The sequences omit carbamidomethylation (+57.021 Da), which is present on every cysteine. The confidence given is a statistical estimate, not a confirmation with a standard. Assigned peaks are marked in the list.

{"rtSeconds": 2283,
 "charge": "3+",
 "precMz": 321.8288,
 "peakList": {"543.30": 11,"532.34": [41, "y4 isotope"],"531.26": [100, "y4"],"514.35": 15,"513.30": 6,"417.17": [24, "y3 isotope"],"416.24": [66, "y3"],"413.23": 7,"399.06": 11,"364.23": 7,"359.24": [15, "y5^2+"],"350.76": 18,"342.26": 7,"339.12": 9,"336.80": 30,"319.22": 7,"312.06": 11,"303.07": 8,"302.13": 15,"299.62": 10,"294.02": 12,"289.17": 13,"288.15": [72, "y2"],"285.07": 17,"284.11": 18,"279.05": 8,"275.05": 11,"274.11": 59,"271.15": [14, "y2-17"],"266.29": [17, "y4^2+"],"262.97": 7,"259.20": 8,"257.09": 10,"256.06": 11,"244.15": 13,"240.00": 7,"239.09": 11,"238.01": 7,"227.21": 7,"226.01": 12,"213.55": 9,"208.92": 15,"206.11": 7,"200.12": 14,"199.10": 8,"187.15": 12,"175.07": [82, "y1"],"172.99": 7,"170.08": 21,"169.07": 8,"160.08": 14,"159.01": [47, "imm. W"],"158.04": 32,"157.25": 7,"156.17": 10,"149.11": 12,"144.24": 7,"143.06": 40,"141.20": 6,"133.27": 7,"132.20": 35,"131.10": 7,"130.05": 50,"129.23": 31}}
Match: MDWDKIR
Confidence: confident, 99%
PTMs: none
Elemental formula: C42H66N12O12S
Share of listed intensity explained: 38%
Cleavages seen: 5 of 6
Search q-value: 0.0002
Protein match: LysR family transcriptional regulator (BK022_18770, A0A1S1NXM7)
Protein positions: 1-7
Protein's organism: Methylorubrum extorquens
Residues whose order the peaks leave open: M1-D2

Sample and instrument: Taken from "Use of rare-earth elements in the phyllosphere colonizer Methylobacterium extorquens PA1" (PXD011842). Sample from Methylorubrum extorquens PA1. Recorded for this sample: strain: PA1; material: bacterial cells. The digest was prepared with trypsin. Mass spectrometer Orbitrap Fusion, fragmentation HCD. The fragment scans are low resolution (about ±0.5 m/z).